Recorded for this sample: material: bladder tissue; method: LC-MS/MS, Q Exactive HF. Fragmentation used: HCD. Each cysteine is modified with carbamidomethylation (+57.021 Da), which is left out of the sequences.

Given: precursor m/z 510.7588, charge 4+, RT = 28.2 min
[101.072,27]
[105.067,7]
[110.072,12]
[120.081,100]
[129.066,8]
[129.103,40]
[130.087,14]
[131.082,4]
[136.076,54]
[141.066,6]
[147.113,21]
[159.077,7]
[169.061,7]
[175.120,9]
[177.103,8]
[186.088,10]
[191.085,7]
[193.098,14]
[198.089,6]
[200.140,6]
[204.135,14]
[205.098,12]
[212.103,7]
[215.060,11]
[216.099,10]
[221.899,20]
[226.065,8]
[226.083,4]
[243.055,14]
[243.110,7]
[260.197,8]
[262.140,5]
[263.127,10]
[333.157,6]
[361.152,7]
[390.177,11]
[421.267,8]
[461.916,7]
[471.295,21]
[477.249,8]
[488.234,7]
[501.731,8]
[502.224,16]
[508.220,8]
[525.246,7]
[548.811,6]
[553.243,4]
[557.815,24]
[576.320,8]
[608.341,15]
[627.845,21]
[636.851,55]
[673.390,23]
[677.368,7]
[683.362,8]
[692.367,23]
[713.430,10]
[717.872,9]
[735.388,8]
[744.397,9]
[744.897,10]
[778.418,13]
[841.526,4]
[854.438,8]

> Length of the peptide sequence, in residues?
It contains 19 residues.

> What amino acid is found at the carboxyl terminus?
Lysine, K.

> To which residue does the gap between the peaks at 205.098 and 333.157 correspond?
Observed difference: 128.059. Matching residue: glutamine (Q). Residue mass: 128.059.

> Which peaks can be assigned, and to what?
imm(Q) at 101.072; imm(F) at 120.081; y1-18 at 129.103; y1-17 at 130.087; internal GT-28 at 131.082; imm(Y) at 136.076; internal GT-18 at 141.066; y1 at 147.113; internal GT at 159.077; a2 at 177.103; internal GQ at 186.088; internal SQ-18 at 198.089; b2 at 205.098; internal PN at 212.103; internal SQ at 216.099; internal GQG at 243.110; y2 at 260.197; b3 at 333.157; b4 at 390.177; y7^2+ at 421.267; y4 at 471.295; a5 at 525.246; y10-18^2+ at 548.811; b5 at 553.243; y10^2+ at 557.815; y11^2+ at 608.341; y12-18^2+ at 627.845; y12^2+ at 636.851; y13-17^2+ at 692.367; y6 at 713.430; y14-18^2+ at 735.388; y14^2+ at 744.397; y14^2+ isotope at 744.897; y7 at 841.526; y16^2+ at 854.438

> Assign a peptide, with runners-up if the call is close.
1. FGQGYSQGTGTDKNKPNIK (99%)